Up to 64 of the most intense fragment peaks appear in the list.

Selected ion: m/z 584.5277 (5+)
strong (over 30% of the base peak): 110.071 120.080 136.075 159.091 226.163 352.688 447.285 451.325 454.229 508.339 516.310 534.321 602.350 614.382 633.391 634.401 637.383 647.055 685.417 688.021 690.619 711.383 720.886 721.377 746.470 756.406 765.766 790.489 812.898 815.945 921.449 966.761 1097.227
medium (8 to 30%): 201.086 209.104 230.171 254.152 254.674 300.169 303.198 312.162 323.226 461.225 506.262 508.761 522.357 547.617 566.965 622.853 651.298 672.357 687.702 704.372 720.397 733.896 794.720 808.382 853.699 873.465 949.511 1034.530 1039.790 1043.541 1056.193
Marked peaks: 534.321 (b(3)); 110.071 (imm H); 746.470 (b(5)); 516.310 (b(3)-H2O); 633.391 (b(4)); 711.383 (y(9)-H2O(2+)); 614.382 (y(2)); 685.417 (y(3)); 136.075 (imm Y); 447.285 (b(2)); 451.325 (y(1)); 159.091 (imm W); 226.163 (y(1)(2+)); 720.397 (y(9)(2+))
Shortlist: {"(tmtpro)-AASVLLYSLWAHTELHHAYK(tmtpro)": 0.90}
Matched intensity: 32%; Bonds covered: 8 of 19; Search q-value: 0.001; From protein: Plakophilin-2 (PKP2, Q99959); Protein positions: 839-858; Taxon: Homo sapiens; Precursor neutral mass: 2917.602 Da; Order not fixed by the main ion series: A1-A2, L6-A11, H12-H17

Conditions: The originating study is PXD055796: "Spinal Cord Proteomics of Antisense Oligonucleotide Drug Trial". The biological source of the sample is Homo sapiens. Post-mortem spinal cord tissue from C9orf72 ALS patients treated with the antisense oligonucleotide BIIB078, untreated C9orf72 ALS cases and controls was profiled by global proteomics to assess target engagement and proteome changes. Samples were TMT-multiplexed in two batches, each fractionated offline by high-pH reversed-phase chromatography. The sample: run type: fraction series; material: spinal cord tissue; extract: high-pH reversed-phase peptide fraction; fraction: 55. Digestion was done with trypsin. Peptides were fragmented with HCD and the spectra were recorded on Orbitrap Astral.